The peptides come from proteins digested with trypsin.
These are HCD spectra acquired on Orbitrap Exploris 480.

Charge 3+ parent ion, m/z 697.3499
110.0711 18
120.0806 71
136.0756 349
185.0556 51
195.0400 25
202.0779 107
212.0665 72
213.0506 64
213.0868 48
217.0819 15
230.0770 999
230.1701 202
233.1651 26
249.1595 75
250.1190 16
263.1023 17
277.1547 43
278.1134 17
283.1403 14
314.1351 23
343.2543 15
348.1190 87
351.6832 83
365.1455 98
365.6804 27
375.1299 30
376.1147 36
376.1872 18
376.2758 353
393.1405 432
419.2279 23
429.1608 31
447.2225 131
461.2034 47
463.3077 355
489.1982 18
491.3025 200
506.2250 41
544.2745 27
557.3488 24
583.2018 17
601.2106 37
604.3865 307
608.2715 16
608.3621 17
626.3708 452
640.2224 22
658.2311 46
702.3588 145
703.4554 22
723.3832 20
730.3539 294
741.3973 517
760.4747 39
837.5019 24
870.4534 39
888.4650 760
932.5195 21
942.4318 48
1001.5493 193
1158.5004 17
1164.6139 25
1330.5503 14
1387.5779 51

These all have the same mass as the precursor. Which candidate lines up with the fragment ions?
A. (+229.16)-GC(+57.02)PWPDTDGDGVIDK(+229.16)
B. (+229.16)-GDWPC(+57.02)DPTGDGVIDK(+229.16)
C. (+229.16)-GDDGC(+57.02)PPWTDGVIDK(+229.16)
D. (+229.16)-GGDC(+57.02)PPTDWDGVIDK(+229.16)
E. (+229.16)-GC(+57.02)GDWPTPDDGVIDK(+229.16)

A; (+229.16)-GC(+57.02)PWPDTDGDGVIDK(+229.16). b and y ions with a match: 13 for A, 9 for B, 7 for C, 7 for D and 8 for E.

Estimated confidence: 90%
Alternative assignments: (+229.16)-GC(+57.02)PWPDTDGDGVLDK(+229.16) (confidence 10%)
Matched peaks for the first candidate: 230.0770 = internal GDG, 376.2758 = y1, 604.3865 = y3, 730.3539 = b4, 230.1701 = tag ion, 491.3025 = y2, 702.3588 = a4, 447.2225 = b2, 1387.5779 = b11, 942.4318 = b6, 760.4747 = y5, 601.2106 = internal PDTDGD, 429.1608 = internal PDTD, 544.2745 = b3, 419.2279 = a2, 314.1351 = internal PDT, 703.4554 = y4, 932.5195 = y7, 1158.5004 = b8, 1330.5503 = b10